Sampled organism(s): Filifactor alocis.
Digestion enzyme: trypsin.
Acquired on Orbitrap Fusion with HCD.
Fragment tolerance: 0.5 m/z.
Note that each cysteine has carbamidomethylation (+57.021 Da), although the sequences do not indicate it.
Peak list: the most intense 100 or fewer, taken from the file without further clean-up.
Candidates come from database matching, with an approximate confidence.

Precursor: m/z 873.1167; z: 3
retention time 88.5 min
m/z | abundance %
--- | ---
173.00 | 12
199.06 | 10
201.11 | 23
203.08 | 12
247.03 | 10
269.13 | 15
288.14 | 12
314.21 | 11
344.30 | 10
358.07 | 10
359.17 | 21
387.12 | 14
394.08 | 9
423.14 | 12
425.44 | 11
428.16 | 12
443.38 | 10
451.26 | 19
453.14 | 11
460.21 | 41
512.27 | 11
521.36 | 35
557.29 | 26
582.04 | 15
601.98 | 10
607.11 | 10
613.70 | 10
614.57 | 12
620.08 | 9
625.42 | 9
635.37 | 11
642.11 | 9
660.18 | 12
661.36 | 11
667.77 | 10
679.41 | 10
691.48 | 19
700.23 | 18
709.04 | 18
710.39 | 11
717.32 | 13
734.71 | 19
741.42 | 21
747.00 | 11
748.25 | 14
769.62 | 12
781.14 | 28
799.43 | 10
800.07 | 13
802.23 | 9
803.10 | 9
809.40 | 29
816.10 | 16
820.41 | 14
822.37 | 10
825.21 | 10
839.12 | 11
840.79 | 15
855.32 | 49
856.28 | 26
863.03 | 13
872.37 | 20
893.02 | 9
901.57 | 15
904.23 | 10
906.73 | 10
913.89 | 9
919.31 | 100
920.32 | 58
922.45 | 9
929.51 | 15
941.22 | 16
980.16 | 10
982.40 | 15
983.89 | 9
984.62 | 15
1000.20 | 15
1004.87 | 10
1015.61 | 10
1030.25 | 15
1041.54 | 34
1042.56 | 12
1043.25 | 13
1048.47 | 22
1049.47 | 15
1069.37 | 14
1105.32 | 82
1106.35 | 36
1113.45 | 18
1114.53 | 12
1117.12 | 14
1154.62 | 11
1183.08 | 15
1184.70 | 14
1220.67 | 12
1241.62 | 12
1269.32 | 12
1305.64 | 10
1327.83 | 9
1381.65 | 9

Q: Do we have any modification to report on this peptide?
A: Yes, the peptide is modified: oxidation on M25.

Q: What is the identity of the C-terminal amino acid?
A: Arginine (R)

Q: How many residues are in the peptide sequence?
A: Length: 26 residues.

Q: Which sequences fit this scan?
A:
1. MVGVGESVGIIAAQSIGEPGTQLTM[+15.9949]R, probability 99%

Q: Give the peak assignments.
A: 423.14 (y3); 822.37 (y7); 919.31 (y8); 460.21 (y8++); 1048.47 (y9); 1105.32 (y10); 1305.64 (y12); 717.32 (y13++); 901.57 (y17++); 288.14 (b3); 387.12 (b4); 660.18 (b7); 1113.45 (b12); 700.23 (b15++); 1041.54 (b22++); 642.11 (b7-H2O); 920.32 (y8 M+1); 1049.47 (y9 M+1); 1106.35 (y10 M+1); 1114.53 (b12 M+1)

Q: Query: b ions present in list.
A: b3, b4, b7, b12, b15 and b22.

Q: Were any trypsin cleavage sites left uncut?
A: It has none.